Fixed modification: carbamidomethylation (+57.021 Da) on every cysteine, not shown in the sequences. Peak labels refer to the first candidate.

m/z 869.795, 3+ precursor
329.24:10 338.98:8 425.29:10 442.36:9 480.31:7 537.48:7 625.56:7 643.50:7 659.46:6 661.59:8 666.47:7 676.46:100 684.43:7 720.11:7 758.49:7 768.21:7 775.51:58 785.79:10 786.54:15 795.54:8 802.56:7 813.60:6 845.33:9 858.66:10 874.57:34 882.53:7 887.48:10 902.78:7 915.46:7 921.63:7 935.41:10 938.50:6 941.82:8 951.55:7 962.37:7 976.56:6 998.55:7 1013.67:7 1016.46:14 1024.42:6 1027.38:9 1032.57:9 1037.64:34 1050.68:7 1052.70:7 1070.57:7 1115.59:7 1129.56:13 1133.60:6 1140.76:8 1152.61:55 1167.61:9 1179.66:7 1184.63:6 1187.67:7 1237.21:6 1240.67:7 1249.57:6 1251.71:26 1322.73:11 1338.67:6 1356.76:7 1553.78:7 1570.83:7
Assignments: 329.24 [b3]; 338.98 [y6++]; 425.29 [b4-NH3]; 442.36 [b4]; 480.31 [y4]; 537.48 [b5-H2O]; 643.50 [b11++]; 659.46 [y6-NH3]; 666.47 [b6-H2O]; 676.46 [y6]; 684.43 [b6]; 758.49 [y7-NH3]; 775.51 [y7]; 785.79 [b14++]; 795.54 [b7-H2O]; 813.60 [b7]; 858.66 [b15-H2O++]; 874.57 [y8]; 1027.38 [y18++]; 1037.64 [y9]; 1052.70 [b9-H2O]; 1070.57 [b9]; 1129.56 [b20-H2O++ or b20-NH3++]; 1152.61 [y10]; 1167.61 [b10-NH3]; 1179.66 [b21-H2O++]; 1184.63 [b10]; 1187.67 [y21-H2O++]; 1251.71 [y11]; 1322.73 [y12]; 1356.76 [b12]; 1553.78 [b14-NH3]; 1570.83 [b14]
First choice: QSLLLEEKENTAVDYVVPVFTGR
Reliability: 99%
Molecular formula: C117H187N29O38 | Calculated monoisotopic mass: 2606.3592 Da | Share of listed intensity explained: 69% | Protein's organism: Pogona vitticeps | Order not fixed by the main ion series: Q1-L3, K8-E9, P18-V19, F20-R23

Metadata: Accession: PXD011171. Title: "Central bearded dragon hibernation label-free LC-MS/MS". The sample was prepared from Pogona vitticeps. Digestion was done with trypsin. Which instrument? Orbitrap Fusion Lumos. Low-resolution MS/MS; allow 0.5 m/z on fragment masses.